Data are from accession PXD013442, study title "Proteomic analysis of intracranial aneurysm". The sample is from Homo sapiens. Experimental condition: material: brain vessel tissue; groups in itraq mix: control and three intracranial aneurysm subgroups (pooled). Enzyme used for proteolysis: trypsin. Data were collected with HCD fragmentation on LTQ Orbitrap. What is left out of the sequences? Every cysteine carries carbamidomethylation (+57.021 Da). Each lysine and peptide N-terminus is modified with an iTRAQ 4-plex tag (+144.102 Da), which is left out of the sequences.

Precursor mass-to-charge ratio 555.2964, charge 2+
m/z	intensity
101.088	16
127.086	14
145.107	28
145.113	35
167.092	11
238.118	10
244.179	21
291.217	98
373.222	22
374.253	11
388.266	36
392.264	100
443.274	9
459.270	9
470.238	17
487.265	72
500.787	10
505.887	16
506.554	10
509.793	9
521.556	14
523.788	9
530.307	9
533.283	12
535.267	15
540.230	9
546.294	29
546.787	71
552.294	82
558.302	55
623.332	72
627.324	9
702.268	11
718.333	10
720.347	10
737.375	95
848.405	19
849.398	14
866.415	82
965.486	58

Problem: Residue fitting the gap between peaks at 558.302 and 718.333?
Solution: A gap of 160.031 fits cysteine (C) with carbamidomethylation, residue mass 160.031.

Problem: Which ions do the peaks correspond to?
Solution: y1+ +K (291.217), y2+ +T (392.264), y3+ +C (552.294), y4+ +A (623.332), y5+ +N (737.375), y6+ +E (866.415), b1+ +V (244.179), b2+ +E (373.222), b3+ +N (487.265), b4+ +A (558.302), b5+ +C (718.333), y2-H2O+ (374.253), y3-NH3+ (535.267), y5-NH3+ (720.347), y6-H2O+ (848.405), y6-NH3+ (849.398), b3-NH3+ (470.238), a3+ (459.270), a4+ (530.307), p-H2O++ (546.294), p-NH3++ (546.787)

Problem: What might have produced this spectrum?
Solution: VENACTK (high, 99%)

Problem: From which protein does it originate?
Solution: Vinculin (VCL, P18206), residues 81 to 87.

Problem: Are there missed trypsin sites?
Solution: Missed sites: 0.